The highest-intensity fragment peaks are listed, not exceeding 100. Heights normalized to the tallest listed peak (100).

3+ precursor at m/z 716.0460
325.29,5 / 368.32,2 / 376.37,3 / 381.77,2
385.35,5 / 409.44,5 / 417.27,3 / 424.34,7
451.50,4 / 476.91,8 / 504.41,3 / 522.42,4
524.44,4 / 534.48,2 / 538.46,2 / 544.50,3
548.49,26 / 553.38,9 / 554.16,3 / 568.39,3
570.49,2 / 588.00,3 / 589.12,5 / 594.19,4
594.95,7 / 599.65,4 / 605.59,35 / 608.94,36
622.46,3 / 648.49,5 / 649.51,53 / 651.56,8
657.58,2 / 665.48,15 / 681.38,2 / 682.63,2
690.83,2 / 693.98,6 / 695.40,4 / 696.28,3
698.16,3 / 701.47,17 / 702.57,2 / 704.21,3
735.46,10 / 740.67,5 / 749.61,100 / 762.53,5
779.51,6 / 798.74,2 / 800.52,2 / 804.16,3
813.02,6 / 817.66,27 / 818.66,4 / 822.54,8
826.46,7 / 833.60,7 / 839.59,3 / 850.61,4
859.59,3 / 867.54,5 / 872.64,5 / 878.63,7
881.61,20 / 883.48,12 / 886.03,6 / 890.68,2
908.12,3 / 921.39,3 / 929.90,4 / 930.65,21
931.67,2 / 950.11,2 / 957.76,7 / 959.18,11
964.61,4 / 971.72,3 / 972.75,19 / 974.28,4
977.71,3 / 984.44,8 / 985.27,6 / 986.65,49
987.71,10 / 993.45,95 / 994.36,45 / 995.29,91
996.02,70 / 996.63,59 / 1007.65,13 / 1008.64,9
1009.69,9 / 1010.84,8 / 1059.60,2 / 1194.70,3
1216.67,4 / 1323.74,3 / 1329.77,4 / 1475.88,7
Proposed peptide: [+304.2071]-AASDIAMTELPPTHPIR with a sodium ion in place of a proton (+21.982 Da); the site is not settled (probable)
Source protein: 14-3-3 protein epsilon (YWHAE, P62258)
Protein's organism: Homo sapiens
Observed mass: 2145.116 Da
Interpreted peaks: {"749.61": "y13++", "649.51": "b4+", "986.65": "b16++", "608.94": "b9++", "817.66": "y7+", "930.65": "y8+", "881.61": "b14++", "665.48": "b10++", "833.60": "b6+", "886.03": "y16++", "385.35": "y3+", "522.42": "y4+", "818.66": "y7+ isotope", "1329.77": "b10+", "850.61": "y15++", "1216.67": "b9+", "964.61": "b7+", "376.37": "b1+", "931.67": "y8+ isotope", "534.48": "b3+"}

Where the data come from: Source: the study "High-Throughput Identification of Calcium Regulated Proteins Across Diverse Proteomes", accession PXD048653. Sample source (organism): Homo sapiens. Experimental condition: strain: HEK293T; material: cell lysate, soluble fraction after heating; treatment: thermal gradient 42-62 °C (PISA); fraction: 2. Proteins were digested with trypsin. These are CID spectra acquired on Orbitrap Eclipse. Fragment tolerance: 0.5 m/z.